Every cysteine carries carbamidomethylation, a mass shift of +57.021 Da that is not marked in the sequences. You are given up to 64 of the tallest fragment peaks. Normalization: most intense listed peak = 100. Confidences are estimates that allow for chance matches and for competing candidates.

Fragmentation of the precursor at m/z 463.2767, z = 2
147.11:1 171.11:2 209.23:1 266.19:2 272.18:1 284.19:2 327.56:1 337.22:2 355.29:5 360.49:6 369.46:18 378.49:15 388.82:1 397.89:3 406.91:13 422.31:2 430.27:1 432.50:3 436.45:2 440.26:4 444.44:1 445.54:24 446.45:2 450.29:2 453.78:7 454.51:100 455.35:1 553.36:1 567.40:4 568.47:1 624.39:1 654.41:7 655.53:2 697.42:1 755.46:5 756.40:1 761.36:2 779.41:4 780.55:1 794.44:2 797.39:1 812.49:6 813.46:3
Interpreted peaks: 355.29 = y3 +AHK, 567.40 = y5 +VI, 654.41 = y6 +S, 755.46 = y7 +T, 378.49 = y7²⁺, 812.49 = y8 +G, 406.91 = y8²⁺, 779.41 = b8, 369.46 = y7-H2O²⁺, 397.89 = y8-H2O²⁺, 440.26 = b5-H2O, 761.36 = b8-H2O, 454.51 = precursor-H2O²⁺, 568.47 = y5 M+1, 655.53 = y6 M+1, 756.40 = y7 M+1, 780.55 = b8 M+1, 813.46 = y8 M+1
ID: IGTSVIAHK (99%)
Explained intensity: 74%
Bond coverage: 6 of 8
Observed mass: 924.539 Da

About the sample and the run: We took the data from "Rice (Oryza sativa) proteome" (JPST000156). Species: Oryza sativa. Recorded for this sample: material: undifferentiated cultured cells; extract: tryptic digest. The peptides result from digestion with trypsin. Acquisition was done on LTQ Orbitrap. The fragment scans are low resolution (about ±0.5 m/z).